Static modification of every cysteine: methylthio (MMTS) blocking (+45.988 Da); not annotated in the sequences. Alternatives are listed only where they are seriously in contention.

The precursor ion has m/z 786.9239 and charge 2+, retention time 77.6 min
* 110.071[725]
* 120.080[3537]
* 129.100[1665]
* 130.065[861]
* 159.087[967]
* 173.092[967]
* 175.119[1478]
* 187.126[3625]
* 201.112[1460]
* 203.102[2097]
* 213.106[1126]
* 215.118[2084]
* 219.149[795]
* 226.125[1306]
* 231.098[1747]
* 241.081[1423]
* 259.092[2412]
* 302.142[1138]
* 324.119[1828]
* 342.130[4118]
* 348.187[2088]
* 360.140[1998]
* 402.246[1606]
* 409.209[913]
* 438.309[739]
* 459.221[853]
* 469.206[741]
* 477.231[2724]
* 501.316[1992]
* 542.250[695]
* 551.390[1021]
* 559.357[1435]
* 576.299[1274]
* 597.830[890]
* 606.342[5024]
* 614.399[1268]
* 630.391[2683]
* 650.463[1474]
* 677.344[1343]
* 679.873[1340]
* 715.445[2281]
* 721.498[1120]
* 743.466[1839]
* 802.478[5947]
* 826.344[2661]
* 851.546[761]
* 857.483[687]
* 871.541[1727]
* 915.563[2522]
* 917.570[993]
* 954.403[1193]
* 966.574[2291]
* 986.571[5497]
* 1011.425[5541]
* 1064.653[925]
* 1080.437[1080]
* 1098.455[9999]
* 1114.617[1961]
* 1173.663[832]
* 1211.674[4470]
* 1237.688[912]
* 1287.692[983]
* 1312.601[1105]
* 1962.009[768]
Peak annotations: 175.119 is y1, 559.357 is y5, 630.391 is y6, 743.466 is y7, 871.541 is y8, 986.571 is y9, 1114.617 is y10, 1211.674 is y11, 606.342 is y11++, 679.873 is y12++, 459.221 is b4, 597.830 is y11-NH3++, 469.206 is internal PQDQ, 120.080 is F immonium
Proposed sequence: VDFPQDQLAALISR [99%]
Molecular formula: C70H113N19O22 | Theoretical neutral mass: 1571.8308 Da | Share of listed intensity explained: 27% | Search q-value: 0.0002 | From protein: Malate dehydrogenase (Mdh2, A0AAD8CT77) | Protein positions: 215-228 | Observed mass: 1571.833 Da

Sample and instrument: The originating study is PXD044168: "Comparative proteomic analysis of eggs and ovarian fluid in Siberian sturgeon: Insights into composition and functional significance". The analysed material came from Acipenser baerii. Protease for the digest: trypsin. Instrument = Orbitrap Exploris 480.